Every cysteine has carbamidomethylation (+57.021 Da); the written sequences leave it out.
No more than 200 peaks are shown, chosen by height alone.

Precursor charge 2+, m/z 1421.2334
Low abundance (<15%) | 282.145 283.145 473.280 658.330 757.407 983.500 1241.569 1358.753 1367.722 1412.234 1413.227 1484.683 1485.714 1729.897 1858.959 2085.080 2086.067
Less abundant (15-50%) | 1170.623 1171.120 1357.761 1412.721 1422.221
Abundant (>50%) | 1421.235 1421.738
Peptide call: CLLDRVPEEEKDTNVQVLMVLGAGR
Reliability: probable, 90%
Elemental formula: C120H205N35O40S2
Calculated monoisotopic mass: 2840.4524 Da
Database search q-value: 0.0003
From protein: Protein arginine N-methyltransferase 5 (PRMT5, O14744)
Organism: Homo sapiens
Measured neutral mass: 2840.452 Da
Order not fixed by the main ion series: C1-D4, P7-E8, K11-D12, T13-V20, L21-R25
Explained peaks: y13 at 1357.76 | parent-NH3++ at 1412.72 | y21++ at 1170.62 | y21++ isotope at 1171.12 | y19 at 2085.08 | parent-NH3++ isotope at 1413.23 | y13 isotope at 1358.75 | b12 at 1484.68 | b5 at 658.33 | y19 isotope at 2086.07 | b6 at 757.41 | y17 at 1858.96 | parent-H2O++ at 1412.23 | y16 at 1729.90 | b10 at 1241.57 | b8 at 983.50 | y5 at 473.28

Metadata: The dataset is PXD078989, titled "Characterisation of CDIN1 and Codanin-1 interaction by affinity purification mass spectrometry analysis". Origin (species): Homo sapiens. The study asks which proteins interact with endogenous CDIN1, a protein mutated in congenital dyserythropoietic anaemia type I, in an erythroid cell line. It also characterises the CDIN1–Codanin-1 complex as an RNA nuclease. Affinity purification mass spectrometry used HUDEP-2 cells with endogenously 3xFLAG-tagged CDIN1, compared against untagged wild-type cells. Protein cleavage by trypsin. MS/MS on Q Exactive, fragmentation by HCD.